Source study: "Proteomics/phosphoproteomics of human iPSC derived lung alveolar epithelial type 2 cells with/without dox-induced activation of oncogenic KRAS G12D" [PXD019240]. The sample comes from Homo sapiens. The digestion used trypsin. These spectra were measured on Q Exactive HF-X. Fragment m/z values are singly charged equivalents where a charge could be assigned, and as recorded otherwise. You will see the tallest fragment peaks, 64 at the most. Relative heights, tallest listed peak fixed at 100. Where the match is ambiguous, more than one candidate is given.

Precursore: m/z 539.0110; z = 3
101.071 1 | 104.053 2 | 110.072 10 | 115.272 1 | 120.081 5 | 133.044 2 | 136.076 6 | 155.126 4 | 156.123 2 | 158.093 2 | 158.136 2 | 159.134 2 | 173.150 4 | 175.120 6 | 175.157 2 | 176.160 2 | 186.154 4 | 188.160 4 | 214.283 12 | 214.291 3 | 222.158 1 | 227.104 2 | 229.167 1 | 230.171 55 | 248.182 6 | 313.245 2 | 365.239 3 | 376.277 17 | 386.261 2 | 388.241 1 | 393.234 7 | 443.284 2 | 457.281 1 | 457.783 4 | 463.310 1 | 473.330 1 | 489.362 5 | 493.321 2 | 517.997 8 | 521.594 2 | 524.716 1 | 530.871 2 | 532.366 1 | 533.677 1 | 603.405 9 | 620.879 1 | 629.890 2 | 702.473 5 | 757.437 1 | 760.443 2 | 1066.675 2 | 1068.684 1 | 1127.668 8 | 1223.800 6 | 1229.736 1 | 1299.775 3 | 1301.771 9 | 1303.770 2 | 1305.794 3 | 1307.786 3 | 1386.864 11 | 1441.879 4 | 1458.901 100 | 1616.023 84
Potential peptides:
* [TMT6plex]-YYK[TMT6plex]VNLK[TMT6plex] (probable, 90%)
PTMs: a TMT 6/10/11-plex tag on the N-terminus, a TMT 6/10/11-plex tag on K3 and a TMT 6/10/11-plex tag on K7
Elemental formula: C69[13C]12H130N13[15N]3O17
Monoisotopic mass: 1614.0113 Da
Precursor mass error: -0.1 ppm
Matched intensity: 23%
Cleavages seen: 5 of 6
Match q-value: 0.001
Fragment assignments: 376.28: y1; 489.36: y2; 603.41: y3; 702.47: y4; 393.23: b1; 457.28: b3++; 365.24: a1; 136.08: imm. Y; 230.17: cleaved tag